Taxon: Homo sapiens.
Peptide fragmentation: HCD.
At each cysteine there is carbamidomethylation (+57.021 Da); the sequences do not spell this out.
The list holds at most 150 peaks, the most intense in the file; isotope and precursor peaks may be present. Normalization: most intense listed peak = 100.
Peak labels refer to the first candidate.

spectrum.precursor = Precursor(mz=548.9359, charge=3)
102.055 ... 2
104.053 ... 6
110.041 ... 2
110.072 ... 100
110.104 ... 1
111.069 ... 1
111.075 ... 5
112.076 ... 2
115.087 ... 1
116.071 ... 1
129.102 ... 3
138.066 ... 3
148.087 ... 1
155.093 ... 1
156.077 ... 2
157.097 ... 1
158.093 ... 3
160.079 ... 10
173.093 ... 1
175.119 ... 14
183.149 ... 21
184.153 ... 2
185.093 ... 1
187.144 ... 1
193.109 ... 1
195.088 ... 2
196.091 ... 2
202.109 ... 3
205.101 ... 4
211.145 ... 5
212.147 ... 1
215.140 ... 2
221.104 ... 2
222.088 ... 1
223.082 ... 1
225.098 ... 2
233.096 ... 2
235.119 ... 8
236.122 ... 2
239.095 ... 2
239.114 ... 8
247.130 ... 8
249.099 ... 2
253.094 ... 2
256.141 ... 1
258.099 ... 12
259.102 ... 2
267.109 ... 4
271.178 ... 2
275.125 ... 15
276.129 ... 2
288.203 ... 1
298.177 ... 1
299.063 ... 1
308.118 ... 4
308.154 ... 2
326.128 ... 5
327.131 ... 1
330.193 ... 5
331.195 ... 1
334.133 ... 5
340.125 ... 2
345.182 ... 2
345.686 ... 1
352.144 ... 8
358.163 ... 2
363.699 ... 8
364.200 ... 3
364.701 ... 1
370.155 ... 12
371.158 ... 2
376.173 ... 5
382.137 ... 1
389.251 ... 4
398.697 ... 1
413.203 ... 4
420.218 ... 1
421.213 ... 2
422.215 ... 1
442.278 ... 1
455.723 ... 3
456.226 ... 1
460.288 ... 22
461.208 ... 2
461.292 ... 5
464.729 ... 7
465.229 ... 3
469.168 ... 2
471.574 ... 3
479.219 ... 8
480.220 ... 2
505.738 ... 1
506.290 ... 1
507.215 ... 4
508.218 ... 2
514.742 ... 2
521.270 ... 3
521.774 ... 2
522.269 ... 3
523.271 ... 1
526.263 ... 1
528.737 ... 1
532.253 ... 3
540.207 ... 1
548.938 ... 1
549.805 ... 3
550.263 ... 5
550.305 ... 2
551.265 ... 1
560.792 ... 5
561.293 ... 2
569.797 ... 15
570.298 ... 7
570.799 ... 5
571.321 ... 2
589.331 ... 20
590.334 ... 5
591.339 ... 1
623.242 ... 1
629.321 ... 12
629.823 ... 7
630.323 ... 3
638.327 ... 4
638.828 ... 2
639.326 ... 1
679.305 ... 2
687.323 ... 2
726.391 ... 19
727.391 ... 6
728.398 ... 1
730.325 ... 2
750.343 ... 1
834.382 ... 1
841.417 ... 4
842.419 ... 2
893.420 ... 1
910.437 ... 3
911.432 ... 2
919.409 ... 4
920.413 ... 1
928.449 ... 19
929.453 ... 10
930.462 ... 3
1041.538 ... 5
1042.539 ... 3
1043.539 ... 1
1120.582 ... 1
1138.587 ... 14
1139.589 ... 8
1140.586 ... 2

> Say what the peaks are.
mz,ion
102.055,Imm-E
104.053,Imm-M
110.072,Imm-H
111.075,Imm-H isotope
158.093,y1-NH3
173.093,int. AT
175.119,y1
183.149,int. PI-CO
184.153,int. PI-CO isotope
187.144,int. TL-CO
205.101,a2
211.145,int. PI
212.147,int. PI isotope
215.140,int. TL
221.104,int. TH-H2O
225.098,int. DH-CO
233.096,b2
235.119,int. HP
236.122,int. HP isotope
239.114,int. TH
247.130,int. HH-CO
249.099,int. HE-H2O
253.094,int. DH
267.109,int. HE
271.178,y2-NH3
275.125,int. HH
276.129,int. HH isotope
288.203,y2
298.177,int. PIS
340.125,int. SDH
352.144,b3-H2O
358.163,int. THH-H2O
363.699,y6^2
364.200,y6^2 isotope
364.701,y6^2 2nd isotope
370.155,b3
371.158,b3 isotope
376.173,int. THH
382.137,int. DHE
389.251,y3
413.203,int. PISD
421.213,y7^2
442.278,y4-H2O
455.723,y8-H2O^2
456.226,y8-H2O^2 isotope
460.288,y4
461.292,y4 isotope
464.729,y8^2
465.229,y8^2 isotope
469.168,int. SDHE
471.574,y12^3
479.219,a4
480.220,a4 isotope
507.215,b4
508.218,b4 isotope
521.270,y9^2
521.774,y9^2 isotope
528.737,b9^2
548.938,parent^3
550.263,int. PISDH
551.265,int. PISDH isotope
560.792,y10-H2O^2
561.293,y10-H2O^2 isotope
569.797,y10^2
570.298,y10^2 isotope
570.799,y10^2 2nd isotope
571.321,y5-H2O
589.331,y5
590.334,y5 isotope
591.339,y5 2nd isotope
629.321,y11-H2O^2
629.823,y11-H2O^2 isotope
630.323,y11-H2O^2 2nd isotope
638.327,y11^2
638.828,y11^2 isotope
639.326,y11^2 2nd isotope
679.305,b12^2
726.391,y6
727.391,y6 isotope
728.398,y6 2nd isotope
841.417,y7
842.419,y7 isotope
910.437,y8-H2O
919.409,b8
920.413,b8 isotope
928.449,y8
929.453,y8 isotope
930.462,y8 2nd isotope
1041.538,y9
1042.539,y9 isotope
1043.539,y9 2nd isotope
1120.582,y10-H2O
1138.587,y10
1139.589,y10 isotope
1140.586,y10 2nd isotope

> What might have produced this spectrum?
MTHHPISDHEATLR (prob. 99%)